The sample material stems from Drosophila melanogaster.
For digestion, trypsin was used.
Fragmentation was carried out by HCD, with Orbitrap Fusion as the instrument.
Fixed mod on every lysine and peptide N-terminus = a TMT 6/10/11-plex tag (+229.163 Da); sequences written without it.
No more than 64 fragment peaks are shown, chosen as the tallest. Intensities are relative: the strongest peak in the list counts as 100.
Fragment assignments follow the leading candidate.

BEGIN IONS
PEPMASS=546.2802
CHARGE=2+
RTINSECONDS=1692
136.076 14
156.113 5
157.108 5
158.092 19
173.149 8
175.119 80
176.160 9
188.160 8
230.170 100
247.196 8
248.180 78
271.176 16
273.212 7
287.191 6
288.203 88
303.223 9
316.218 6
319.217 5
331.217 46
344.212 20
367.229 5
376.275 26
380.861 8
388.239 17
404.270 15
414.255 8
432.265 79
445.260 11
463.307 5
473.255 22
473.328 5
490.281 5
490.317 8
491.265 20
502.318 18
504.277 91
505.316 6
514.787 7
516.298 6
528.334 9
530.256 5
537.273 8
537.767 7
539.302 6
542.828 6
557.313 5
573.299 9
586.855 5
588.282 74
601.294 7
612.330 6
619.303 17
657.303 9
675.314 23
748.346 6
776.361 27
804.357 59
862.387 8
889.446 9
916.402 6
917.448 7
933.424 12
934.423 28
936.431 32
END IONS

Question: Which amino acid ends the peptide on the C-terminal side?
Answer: Arginine, written R.

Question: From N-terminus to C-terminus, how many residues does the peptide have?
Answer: 7 residues in total.

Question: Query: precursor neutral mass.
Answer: 1090.546 Da, where the mass equals 2 times (m/z − 1.00728).

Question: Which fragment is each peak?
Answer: [(175.119, "y1 +R"), (288.203, "y2 +L"), (504.277, "y4 +SE"), (619.303, "y5 +D"), (748.346, "y6 +E"), (344.212, "b1 +N"), (473.255, "b2 +E"), (588.282, "b3 +D"), (675.314, "b4 +S"), (804.357, "b5 +E"), (917.448, "b6 +L"), (157.108, "y1-18"), (158.092, "y1-17"), (271.176, "y2-17"), (601.294, "y5-18"), (657.303, "b4-18"), (316.218, "a1"), (445.260, "a2"), (776.361, "a5"), (889.446, "a6"), (537.273, "prec-18^2"), (537.767, "prec-17^2"), (230.170, "tag ion")]

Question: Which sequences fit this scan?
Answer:
#1 NEDSELR, 0.99